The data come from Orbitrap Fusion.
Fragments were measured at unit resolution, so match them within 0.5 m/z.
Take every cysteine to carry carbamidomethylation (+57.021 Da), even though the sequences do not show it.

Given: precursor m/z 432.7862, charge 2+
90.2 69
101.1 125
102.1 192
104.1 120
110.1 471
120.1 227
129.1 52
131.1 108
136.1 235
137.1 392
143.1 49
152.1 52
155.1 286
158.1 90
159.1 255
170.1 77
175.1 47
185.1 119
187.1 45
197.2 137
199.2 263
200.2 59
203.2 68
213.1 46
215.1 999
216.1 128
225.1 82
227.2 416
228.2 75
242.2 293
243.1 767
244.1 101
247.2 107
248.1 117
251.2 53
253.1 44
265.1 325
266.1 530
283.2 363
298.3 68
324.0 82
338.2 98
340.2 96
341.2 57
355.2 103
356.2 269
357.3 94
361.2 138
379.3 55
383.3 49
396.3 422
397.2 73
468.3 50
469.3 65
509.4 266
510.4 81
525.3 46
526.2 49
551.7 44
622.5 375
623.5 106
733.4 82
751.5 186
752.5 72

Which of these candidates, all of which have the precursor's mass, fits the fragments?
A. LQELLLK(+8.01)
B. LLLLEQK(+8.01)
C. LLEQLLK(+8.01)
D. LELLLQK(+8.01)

LELLLQK(+8.01), listed as D. In terms of matched b and y ions, the counts are 5 for A, 6 for B, 5 for C and 9 for D.

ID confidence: 99%
Peaks accounted for: {"a2": 215.1, "b2": 243.1, "y2-NH3": 266.1, "y3": 396.3, "y1-H2O": 137.1, "y5": 622.5, "y2": 283.2, "y2-H2O": 265.1, "y1": 155.1, "b3": 356.2, "y4": 509.4, "y6": 751.5, "y5 iso1": 623.5, "b3-H2O": 338.2, "b3 iso1": 357.3, "b2-H2O": 225.1, "y4 iso1": 510.4, "y3 iso1": 397.2, "y6 iso1": 752.5, "b4": 469.3, "y3-NH3": 379.3}